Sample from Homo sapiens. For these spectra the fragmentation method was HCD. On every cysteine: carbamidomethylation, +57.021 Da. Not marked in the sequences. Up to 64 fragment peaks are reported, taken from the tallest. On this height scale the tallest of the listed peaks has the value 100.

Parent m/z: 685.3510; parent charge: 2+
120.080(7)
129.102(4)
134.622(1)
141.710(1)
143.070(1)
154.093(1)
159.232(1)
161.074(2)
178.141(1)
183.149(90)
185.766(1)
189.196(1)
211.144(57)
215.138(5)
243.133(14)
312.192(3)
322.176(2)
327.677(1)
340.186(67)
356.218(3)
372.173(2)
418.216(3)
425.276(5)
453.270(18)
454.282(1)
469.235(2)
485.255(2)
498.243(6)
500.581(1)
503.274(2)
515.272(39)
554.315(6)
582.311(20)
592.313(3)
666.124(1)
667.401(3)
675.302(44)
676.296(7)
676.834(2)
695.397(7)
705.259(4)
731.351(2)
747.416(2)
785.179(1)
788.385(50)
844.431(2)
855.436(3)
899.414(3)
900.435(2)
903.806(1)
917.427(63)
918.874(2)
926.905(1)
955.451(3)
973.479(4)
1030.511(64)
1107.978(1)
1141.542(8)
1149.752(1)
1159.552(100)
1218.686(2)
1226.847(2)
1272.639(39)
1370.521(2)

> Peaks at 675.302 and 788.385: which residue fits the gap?
The gap comes to 113.083. The residue that fits is leucine or isoleucine (L/I), residue mass 113.084.

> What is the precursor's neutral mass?
In daltons, 1368.687, from (m/z − 1.00728) × 2.

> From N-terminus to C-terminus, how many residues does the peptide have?
It has 11 residues.

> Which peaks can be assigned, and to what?
418.216 [y3]; 515.272 [y4]; 675.302 [y5]; 788.385 [y6]; 917.427 [y7]; 1030.511 [y8]; 1159.552 [y9]; 1272.639 [y10]; 211.144 [b2]; 340.186 [b3]; 453.270 [b4]; 582.311 [b5]; 695.397 [b6]; 498.243 [y4-NH3]; 899.414 [y7-H2O]; 1141.542 [y9-H2O]; 322.176 [b3-H2O]; 183.149 [a2]; 312.192 [a3]; 425.276 [a4]; 554.315 [a5]; 667.401 [a6]; 676.834 [precursor-NH3++]; 215.138 [internal LE-CO]; 243.133 [internal LE]; 356.218 [internal LEL]; 372.173 [internal ELE]

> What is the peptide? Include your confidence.
PLELELCPGRW
ID confidence: 99%

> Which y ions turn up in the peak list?
y3, y4, y5, y6, y7, y8, y9 and y10.

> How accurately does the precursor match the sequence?
The error is +1.1 ppm relative to the theoretical m/z of 685.3503.

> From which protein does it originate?
N-acetylneuraminate-9-phosphate synthase (NANS, Q9NR45), residues 2 to 12.

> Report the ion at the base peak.
The identity of the m/z 1159.552 peak is y9: the last 9 residues (ELELCPGRW), charge 1+.